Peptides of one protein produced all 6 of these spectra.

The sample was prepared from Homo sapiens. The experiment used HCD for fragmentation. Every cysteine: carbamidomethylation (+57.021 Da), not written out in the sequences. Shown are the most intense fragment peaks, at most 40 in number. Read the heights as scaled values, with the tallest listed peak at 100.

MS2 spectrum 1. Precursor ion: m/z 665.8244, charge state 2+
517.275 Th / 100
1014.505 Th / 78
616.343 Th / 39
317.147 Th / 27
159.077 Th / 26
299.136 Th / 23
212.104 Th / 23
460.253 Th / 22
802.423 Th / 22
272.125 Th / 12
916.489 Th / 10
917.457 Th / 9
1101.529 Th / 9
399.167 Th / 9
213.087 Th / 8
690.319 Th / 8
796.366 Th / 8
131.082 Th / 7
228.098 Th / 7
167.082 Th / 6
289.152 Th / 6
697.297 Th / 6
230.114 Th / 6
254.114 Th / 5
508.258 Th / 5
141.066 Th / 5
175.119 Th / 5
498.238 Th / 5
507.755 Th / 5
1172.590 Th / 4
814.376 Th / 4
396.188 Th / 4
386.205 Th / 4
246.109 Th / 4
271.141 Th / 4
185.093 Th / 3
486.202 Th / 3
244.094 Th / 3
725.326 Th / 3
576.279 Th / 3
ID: ASASPDWVGPSTR - very high, 99%
Peak identities: {"y5": 517.275, "y9": 1014.505, "y6": 616.343, "b4": 317.147, "b2": 159.077, "b4-H2O": 299.136, "b3-H2O": 212.104, "y4": 460.253, "y7": 802.423, "y8": 917.457, "y10": 1101.529, "PDW internal": 399.167, "PD internal": 213.087, "b8-H2O": 796.366, "a2": 131.082, "SAS-H2O internal": 228.098, "SP-H2O internal": 167.082, "a4": 289.152, "b7-H2O": 697.297, "b3": 230.114, "y9(2+) iso1": 508.258, "b2-H2O": 141.066, "y1": 175.119, "PDWV internal": 498.238, "y9(2+)": 507.755, "b8": 814.376, "b5-H2O": 396.188, "SAS internal": 246.109, "SP internal": 185.093, "SPDW internal": 486.202}

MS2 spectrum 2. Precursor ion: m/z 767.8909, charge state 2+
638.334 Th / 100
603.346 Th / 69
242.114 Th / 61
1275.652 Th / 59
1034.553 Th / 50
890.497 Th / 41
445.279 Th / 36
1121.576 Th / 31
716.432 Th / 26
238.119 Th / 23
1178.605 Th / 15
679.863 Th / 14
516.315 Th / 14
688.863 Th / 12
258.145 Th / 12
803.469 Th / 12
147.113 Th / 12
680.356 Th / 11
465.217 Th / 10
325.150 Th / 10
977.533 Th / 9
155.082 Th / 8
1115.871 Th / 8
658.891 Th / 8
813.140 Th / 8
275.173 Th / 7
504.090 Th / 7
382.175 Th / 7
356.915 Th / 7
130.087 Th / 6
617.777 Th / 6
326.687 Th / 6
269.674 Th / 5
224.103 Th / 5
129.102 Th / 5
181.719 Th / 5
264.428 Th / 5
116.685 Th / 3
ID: ASTPGSGSSSISAGLQK - very high, 99%
Peak identities: {"y14(2+)": 638.334, "y6": 603.346, "b3-H2O": 242.114, "y14": 1275.652, "y11": 1034.553, "y9": 890.497, "y4": 445.279, "y12": 1121.576, "y7": 716.432, "y13": 1178.605, "y5": 516.315, "y15(2+)": 688.863, "y2-NH3": 258.145, "y8": 803.469, "y1": 147.113, "y10": 977.533, "PG internal": 155.082, "y2": 275.173, "y1-NH3": 130.087, "y1-H2O": 129.102}

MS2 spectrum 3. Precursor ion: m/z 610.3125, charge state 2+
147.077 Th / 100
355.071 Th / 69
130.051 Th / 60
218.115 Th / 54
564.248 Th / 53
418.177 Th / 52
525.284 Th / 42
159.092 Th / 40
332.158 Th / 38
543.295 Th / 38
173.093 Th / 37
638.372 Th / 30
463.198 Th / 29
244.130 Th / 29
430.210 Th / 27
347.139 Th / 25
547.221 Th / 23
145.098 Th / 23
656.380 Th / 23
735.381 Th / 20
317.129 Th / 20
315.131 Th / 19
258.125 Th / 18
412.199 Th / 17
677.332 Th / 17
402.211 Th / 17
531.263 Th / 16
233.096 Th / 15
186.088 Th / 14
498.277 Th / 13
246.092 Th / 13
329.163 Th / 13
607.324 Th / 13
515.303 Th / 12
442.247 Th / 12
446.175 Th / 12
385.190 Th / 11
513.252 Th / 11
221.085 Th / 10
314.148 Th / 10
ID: TAAWLLTMNAQ - very high, 99%
Peak identities: {"y1": 147.077, "y1-NH3": 130.051, "y2": 218.115, "y5": 564.248, "TMNA internal": 418.177, "b5-H2O": 525.284, "imm(W)": 159.092, "y3": 332.158, "b5": 543.295, "b2": 173.093, "b6-H2O": 638.372, "y4": 463.198, "b3": 244.130, "b4": 430.210, "TMN internal": 347.139, "y5-NH3": 547.221, "a2": 145.098, "b6": 656.380, "MNA internal": 317.129, "y3-NH3": 315.131, "AW internal": 258.125, "b4-H2O": 412.199, "y6": 677.332, "TM internal": 233.096, "NA internal": 186.088, "MN internal": 246.092, "AAW internal": 329.163, "a5": 515.303, "AAWL internal": 442.247, "y4-NH3": 446.175, "y3-H2O": 314.148}

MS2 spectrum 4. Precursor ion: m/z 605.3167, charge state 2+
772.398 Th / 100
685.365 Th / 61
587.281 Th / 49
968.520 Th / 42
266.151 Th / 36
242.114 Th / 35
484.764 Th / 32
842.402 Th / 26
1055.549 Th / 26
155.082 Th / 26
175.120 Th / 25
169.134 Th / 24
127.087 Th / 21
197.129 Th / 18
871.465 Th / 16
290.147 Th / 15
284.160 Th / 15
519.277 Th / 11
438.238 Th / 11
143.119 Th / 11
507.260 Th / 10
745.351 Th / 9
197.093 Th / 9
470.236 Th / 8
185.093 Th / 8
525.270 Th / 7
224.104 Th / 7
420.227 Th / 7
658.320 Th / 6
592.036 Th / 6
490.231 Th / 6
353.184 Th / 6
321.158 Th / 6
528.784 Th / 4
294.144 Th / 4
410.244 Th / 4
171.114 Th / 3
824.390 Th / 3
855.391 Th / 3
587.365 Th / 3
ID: GPSPVSPNALDR - very high, 99%
Peak identities: {"y7": 772.398, "y6": 685.365, "y9": 968.520, "SPV-H2O internal": 266.151, "b3": 242.114, "y9(2+)": 484.764, "y10": 1055.549, "b2": 155.082, "y1": 175.120, "PV-CO internal": 169.134, "a2": 127.087, "PV internal": 197.129, "y8": 871.465, "y2": 290.147, "SPV internal": 284.160, "y10-H2O(2+)": 519.277, "b5": 438.238, "b6-H2O": 507.260, "PS internal": 185.093, "b6": 525.270, "b3-H2O": 224.104, "b5-H2O": 420.227, "b4-H2O": 321.158, "a5": 410.244}

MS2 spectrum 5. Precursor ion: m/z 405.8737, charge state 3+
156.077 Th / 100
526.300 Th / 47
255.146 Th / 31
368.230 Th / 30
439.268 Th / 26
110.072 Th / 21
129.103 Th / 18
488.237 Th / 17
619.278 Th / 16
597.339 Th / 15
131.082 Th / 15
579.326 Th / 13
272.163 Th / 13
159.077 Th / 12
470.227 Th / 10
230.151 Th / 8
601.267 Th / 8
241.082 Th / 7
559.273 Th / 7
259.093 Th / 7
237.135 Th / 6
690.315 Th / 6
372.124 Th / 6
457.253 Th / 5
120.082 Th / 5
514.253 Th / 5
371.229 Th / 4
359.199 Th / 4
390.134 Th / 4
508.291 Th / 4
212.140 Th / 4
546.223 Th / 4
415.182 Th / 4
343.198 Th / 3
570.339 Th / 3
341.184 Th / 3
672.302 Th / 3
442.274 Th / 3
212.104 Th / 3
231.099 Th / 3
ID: TKEEMASALVH - very high, 98%
Peak identities: {"y1": 156.077, "y5": 526.300, "y2": 255.146, "y3": 368.230, "y4": 439.268, "imm(H)": 110.072, "b4": 488.237, "b5": 619.278, "y6": 597.339, "AS-CO internal": 131.082, "y6-H2O": 579.326, "SAL internal": 272.163, "AS internal": 159.077, "b4-H2O": 470.227, "b2": 230.151, "b5-H2O": 601.267, "EE-H2O internal": 241.082, "EE internal": 259.093, "y2-H2O": 237.135, "b6": 690.315, "EEM-H2O internal": 372.124, "SALV internal": 371.229, "EEM internal": 390.134, "y5-H2O": 508.291, "b2-H2O": 212.140, "ASAL internal": 343.198, "b3-H2O": 341.184, "b6-H2O": 672.302, "EE-CO internal": 231.099}

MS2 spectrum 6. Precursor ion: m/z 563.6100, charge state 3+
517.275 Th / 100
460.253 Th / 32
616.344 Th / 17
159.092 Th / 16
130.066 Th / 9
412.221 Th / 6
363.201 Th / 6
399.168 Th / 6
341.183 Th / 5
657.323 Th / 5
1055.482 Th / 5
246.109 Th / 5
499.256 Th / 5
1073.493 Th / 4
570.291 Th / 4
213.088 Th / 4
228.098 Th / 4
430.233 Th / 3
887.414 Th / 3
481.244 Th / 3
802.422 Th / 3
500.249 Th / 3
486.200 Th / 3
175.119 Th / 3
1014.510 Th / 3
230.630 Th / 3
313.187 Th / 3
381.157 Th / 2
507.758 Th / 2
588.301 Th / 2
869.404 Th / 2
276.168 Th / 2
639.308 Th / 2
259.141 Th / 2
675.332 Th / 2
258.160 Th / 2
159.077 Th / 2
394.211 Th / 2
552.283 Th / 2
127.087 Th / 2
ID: SGTLASASPDWVGPSTR - high, 90%
Peak identities: {"y5": 517.275, "y4": 460.253, "y6": 616.344, "imm(W)": 159.092, "b5-H2O": 412.221, "y3": 363.201, "PDW internal": 399.168, "b4-H2O": 341.183, "b8-H2O": 657.323, "b11-H2O": 1055.482, "b3": 246.109, "b6-H2O": 499.256, "b11": 1073.493, "b7-H2O": 570.291, "PD internal": 213.088, "b3-H2O": 228.098, "b5": 430.233, "b10": 887.414, "y7": 802.422, "y5-NH3": 500.249, "SPDW internal": 486.200, "y1": 175.119, "y9": 1014.510, "y4(2+)": 230.630, "y9(2+)": 507.758, "b7": 588.301, "b10-H2O": 869.404, "y2": 276.168, "y5(2+)": 259.141, "b8": 675.332, "y2-H2O": 258.160, "GT internal": 159.077}

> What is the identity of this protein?
Disabled homolog 2-interacting protein (DAB2IP, Q5VWQ8).

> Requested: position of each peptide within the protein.
TKEEMASALVH (371-381), ASTPGSGSSSISAGLQK (668-684), SGTLASASPDWVGPSTR (950-966), ASASPDWVGPSTR (954-966), GPSPVSPNALDR (990-1001), TAAWLLTMNAQ (1002-1012).

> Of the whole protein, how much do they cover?
6% (68 of 1189 residues).